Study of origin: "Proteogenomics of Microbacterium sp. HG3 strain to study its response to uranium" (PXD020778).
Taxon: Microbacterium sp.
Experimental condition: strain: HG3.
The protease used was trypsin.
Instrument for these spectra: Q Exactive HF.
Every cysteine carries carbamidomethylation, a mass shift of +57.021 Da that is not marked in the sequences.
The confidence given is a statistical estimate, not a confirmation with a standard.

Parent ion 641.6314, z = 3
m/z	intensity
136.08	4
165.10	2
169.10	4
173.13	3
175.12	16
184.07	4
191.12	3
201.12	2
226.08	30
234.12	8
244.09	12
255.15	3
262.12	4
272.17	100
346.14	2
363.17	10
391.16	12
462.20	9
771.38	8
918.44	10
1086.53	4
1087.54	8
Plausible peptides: {"[Acetyl]-SNFAFNNPAFQQQDPR": "99%"}
Modified residues: acetylation on the N-terminus; Elemental formula: C85H119N25O27; Monoisotopic mass: 1921.8707 Da; Matched intensity: 89%; Cleavages seen: 8 of 15; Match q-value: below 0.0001; Order not shown by the fragments: S1-N2, F5-N7, P8-A9, Q11-D14
Peak identities:
136.08	4	?
165.10	2	?
169.10	4	PA internal
173.13	3	?
175.12	16	y1
184.07	4	?
191.12	3	?
201.12	2	?
226.08	30	b2-H2O
234.12	8	NF-CO internal
244.09	12	b2
255.15	3	y2-NH3
262.12	4	NF internal
272.17	100	y2
346.14	2	?
363.17	10	a3
391.16	12	b3
462.20	9	b4
771.38	8	y6
918.44	10	y7
1086.53	4	y9
1087.54	8	?